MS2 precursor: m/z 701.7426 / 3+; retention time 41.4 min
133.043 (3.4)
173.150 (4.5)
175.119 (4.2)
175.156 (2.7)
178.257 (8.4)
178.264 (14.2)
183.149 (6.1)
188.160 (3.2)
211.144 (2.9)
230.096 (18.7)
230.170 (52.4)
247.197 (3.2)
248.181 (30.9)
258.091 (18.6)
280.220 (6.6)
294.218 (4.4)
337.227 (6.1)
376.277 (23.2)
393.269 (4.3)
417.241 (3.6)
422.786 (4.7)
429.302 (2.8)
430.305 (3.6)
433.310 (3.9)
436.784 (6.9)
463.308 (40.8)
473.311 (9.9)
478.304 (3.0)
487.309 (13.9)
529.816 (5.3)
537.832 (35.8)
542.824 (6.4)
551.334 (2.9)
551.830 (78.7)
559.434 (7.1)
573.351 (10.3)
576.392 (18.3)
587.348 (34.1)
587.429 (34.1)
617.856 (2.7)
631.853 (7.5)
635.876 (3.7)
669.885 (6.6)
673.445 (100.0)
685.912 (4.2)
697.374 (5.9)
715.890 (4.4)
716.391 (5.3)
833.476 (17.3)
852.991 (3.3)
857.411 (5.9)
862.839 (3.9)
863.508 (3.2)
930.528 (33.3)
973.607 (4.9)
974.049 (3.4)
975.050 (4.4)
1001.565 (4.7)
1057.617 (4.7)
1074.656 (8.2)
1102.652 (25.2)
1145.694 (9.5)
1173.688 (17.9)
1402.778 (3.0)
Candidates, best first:
1) (tmt)-K(tmt)PTSTEAPC(cam)PLSK(tmt) 99%
PTMs: a TMT 6/10/11-plex tag on the N-terminus, a TMT 6/10/11-plex tag on K1, carbamidomethylation on C9 and a TMT 6/10/11-plex tag on K13; Theoretical neutral mass: 2102.2014 Da; Precursor error: +2.2 ppm; Matched intensity: 74%; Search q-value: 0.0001; Measured neutral mass: 2102.206 Da
Ions assigned: C(cam) immonium (133.043), internal PL-CO (183.149), internal PL (211.144), internal PC(cam)-CO (230.096), intact tag (230.170), internal PC(cam) (258.091), b1(2+) (294.218), y4(2+) (337.227), y1 (376.277), b3(2+) (393.269), y5(2+) (417.241), b4(2+) (436.784), y2 (463.308), b5-H2O(2+) (478.304), b5(2+) (487.309), b6-H2O(2+) (542.824), b6(2+) (551.830), a1 (559.434), y3 (576.392), b7(2+) (587.348), b1 (587.429), b8(2+) (635.876), y4 (673.445), b9(2+) (715.890), b9(2+) 13C (716.391), y5 (833.476), y6 (930.528), b5 (973.607), y7 (1001.565), a6 (1074.656), b6 (1102.652), a7 (1145.694), b7 (1173.688)

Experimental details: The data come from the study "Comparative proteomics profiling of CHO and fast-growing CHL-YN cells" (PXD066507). Species sampled: Cricetulus griseus. Experimental condition: tmt channels: CHO-K1-IgG cells, CHL-YN-IgG cells, lung tissue (triplicates); fraction: 24. The digestion used trypsin. The measurements used Orbitrap Fusion Lumos as the mass spectrometer and HCD for fragmentation.